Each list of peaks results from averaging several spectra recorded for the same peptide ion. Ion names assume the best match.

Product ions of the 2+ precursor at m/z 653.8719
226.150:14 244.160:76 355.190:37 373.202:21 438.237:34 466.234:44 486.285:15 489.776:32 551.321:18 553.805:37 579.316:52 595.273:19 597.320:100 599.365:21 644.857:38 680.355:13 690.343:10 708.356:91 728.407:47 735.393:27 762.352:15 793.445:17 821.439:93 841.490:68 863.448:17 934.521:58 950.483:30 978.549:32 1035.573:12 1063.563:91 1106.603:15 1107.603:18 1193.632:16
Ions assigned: 244.160 [y2 +PK]; 373.202 [y3 +E]; 486.285 [y4 +I]; 599.365 [y5 +I]; 728.407 [y6 +E]; 841.490 [y7 +I]; 978.549 [y8 +H]; 489.776 [y8++]; 1106.603 [y10 +GA]; 553.805 [y10++]; 1193.632 [y11 +S]; 597.320 [y11++]; 466.234 [b5]; 579.316 [b6 +I]; 708.356 [b7 +E]; 821.439 [b8 +I]; 934.521 [b9 +I]; 1063.563 [b10 +E]; 226.150 [y2-H2O]; 355.190 [y3-H2O]; 690.343 [b7-H2O]; 438.237 [a5]; 551.321 [a6]; 680.355 [a7]; 793.445 [a8]; 1035.573 [a10]; 644.857 [p-H2O++]; 1107.603 [y10 isotope]
Sequence: ISGAHIEIIEPK (very high, 99%)
Modifications: none | Calculated mass: 1305.7293 Da | Intensity explained: 91%

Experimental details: The biological source of the sample is Zea mays. Fragmentation method: CID.